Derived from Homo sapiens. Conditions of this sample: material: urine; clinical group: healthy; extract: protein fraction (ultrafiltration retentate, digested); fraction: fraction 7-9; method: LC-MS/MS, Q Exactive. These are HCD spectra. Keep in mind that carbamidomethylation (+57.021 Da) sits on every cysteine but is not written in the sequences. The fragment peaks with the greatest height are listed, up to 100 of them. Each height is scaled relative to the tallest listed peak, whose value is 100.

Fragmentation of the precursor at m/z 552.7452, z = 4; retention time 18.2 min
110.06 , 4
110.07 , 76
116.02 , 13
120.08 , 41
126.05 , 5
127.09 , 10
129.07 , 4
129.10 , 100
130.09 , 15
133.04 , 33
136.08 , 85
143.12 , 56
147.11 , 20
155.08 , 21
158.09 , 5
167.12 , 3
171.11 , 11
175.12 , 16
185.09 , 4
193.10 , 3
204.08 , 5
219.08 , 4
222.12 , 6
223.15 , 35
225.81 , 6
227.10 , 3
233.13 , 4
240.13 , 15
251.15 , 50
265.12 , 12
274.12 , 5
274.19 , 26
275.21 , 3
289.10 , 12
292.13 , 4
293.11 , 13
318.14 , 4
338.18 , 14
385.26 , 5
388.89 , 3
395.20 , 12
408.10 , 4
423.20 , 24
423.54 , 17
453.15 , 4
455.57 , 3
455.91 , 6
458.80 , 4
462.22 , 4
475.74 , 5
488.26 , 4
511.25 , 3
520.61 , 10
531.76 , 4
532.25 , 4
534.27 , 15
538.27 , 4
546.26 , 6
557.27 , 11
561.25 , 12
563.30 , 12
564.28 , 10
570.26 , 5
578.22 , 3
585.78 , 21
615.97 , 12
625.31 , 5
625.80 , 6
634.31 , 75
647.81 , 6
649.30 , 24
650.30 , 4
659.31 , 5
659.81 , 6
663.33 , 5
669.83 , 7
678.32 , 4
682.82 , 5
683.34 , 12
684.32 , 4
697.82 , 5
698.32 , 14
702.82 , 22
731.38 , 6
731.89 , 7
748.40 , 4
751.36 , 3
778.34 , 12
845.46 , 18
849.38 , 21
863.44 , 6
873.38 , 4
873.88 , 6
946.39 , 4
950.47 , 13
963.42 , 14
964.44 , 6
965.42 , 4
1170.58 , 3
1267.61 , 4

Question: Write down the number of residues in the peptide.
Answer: Its length is 19 residues.

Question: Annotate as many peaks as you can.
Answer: 147.11: y1 +K; 275.21: y2 +K; 563.30: y4 +CQ; 678.32: y5 +D; 863.44: y7 +GK; 950.47: y8 +S; 475.74: y8++; 557.27: y9++ +Y; 1170.58: y10 +G; 585.78: y10++; 1267.61: y11 +P; 634.31: y11++; 423.20: y11+++; 669.83: y12++ +A; 873.38: y15++ +CSC; 171.11: b2 +GL; 129.10: y1-H2O; 130.09: y1-NH3; 385.26: y3-H2O; 546.26: y4-NH3; 395.20: y6-NH3++; 625.31: y11-H2O++; 625.80: y11-NH3++; 143.12: a2; 318.14: internal-PGY; 408.10: internal-CSC; 453.15: internal-YEC; 133.04: C(cam) immonium; 136.08: Y immonium; 873.88: y15++ isotope

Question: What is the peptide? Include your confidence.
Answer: GLYECSCAPGYSGKDCQKK
Conf.: firm, 99%
Likely also present: HLSPEKNAEDMEVR, charge 3, m/z 552.27; its peaks: 175.12: y1; 251.15: b2; 274.19: y2; 338.18: b3; 534.27: y4; 564.28: b5; 649.30: y5; 778.34: y6; 849.38: y7; 963.42: y8